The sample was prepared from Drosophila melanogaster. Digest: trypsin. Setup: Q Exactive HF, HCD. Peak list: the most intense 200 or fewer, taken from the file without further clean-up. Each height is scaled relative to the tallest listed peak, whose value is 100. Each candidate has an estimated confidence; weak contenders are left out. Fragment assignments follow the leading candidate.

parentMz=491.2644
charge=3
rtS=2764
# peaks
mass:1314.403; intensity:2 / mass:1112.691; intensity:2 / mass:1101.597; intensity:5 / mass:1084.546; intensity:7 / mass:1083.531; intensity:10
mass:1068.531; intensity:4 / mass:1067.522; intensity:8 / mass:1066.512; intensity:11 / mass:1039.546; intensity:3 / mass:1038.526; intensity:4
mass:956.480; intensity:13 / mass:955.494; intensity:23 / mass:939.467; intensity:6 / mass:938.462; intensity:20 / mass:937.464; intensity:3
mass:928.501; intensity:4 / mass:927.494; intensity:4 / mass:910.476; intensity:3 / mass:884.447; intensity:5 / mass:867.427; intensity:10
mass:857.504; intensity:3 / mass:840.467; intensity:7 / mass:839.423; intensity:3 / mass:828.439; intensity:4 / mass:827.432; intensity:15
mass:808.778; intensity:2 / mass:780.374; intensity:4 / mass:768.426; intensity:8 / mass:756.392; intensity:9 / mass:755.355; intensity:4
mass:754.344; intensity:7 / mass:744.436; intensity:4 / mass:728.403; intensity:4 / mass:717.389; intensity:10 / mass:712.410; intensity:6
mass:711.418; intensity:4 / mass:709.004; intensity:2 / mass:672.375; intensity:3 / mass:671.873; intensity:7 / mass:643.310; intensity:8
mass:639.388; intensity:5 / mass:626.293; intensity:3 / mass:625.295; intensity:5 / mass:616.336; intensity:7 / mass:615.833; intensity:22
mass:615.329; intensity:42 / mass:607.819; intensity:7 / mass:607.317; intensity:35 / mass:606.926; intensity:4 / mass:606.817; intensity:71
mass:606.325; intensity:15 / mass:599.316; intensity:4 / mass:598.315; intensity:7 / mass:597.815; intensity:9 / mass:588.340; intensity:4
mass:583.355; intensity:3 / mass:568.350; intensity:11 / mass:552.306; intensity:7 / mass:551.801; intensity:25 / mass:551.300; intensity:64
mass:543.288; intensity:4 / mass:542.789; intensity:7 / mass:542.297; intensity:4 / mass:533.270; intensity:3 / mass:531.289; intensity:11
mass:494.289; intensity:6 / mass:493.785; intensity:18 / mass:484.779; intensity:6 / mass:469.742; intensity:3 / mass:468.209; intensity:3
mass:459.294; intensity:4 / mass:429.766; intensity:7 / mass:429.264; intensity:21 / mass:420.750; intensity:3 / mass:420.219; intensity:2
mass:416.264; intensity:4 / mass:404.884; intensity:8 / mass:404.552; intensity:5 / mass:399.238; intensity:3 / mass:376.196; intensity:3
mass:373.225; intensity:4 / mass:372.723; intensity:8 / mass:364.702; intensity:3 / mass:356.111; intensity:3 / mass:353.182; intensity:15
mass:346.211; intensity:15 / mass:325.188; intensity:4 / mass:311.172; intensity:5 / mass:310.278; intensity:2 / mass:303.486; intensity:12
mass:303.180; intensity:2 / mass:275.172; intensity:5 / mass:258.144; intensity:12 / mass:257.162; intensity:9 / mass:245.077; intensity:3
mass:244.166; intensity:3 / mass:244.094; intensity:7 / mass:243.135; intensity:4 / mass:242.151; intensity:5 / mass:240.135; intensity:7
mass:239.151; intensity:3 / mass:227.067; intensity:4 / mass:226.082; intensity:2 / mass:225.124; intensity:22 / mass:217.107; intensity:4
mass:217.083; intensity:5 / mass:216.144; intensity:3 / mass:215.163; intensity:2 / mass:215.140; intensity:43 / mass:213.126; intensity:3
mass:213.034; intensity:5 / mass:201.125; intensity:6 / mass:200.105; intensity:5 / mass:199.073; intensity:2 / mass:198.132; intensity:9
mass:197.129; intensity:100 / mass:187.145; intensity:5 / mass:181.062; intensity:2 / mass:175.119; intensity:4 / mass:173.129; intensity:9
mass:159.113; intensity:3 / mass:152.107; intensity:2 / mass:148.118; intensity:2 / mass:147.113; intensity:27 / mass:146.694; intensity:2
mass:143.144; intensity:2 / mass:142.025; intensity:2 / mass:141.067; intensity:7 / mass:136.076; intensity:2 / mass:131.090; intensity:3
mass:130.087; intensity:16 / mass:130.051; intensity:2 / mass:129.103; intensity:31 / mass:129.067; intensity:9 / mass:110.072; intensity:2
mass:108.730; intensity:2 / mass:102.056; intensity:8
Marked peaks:
  102.056 a1
  129.103 y1-H2O
  130.087 y1-NH3
  131.090 y1-NH3 iso1
  147.113 y1
  148.118 y1 iso1
  200.105 int AQ
  215.140 a2
  216.144 a2 iso1
  217.083 int DE-CO
  225.124 b2-H2O
  227.067 int DE-H2O
  242.151 int LQ
  243.135 b2
  244.094 int QD
  245.077 int DE
  257.162 y2-H2O
  258.144 y2-NH3
  275.172 y2
  346.211 y3
  353.182 b3-H2O
  372.723 y6^2
  373.225 y6^2 iso1
  399.238 int ELR
  420.750 y7-NH3^2
  429.264 y7^2
  429.766 y7^2 iso1
  459.294 y4
  468.209 b4-H2O
  484.779 y8-H2O^2
  493.785 y8^2
  494.289 y8^2 iso1
  542.297 y9-H2O^2
  542.789 y9-NH3^2
  543.288 y9-NH3^2 iso1
  551.300 y9^2
  551.801 y9^2 iso1
  552.306 y9^2 iso2
  588.340 y5
  606.325 y10-H2O^2
  606.817 y10-NH3^2
  607.317 y10-NH3^2 iso1
  607.819 y10-NH3^2 iso2
  615.329 y10^2
  615.833 y10^2 iso1
  616.336 y10^2 iso2
  671.873 y11^2
  672.375 y11^2 iso1
  744.436 y6
  867.427 b7-NH3
  884.447 b7
  1101.597 y9
Shortlist:
1) ELQDELREIAQK, probability 99%
PTMs: none; Molecular formula: C62H106N18O23; Precursor error: +2.4 ppm; Explained intensity: 55%; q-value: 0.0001; Precursor neutral mass: 1470.771 Da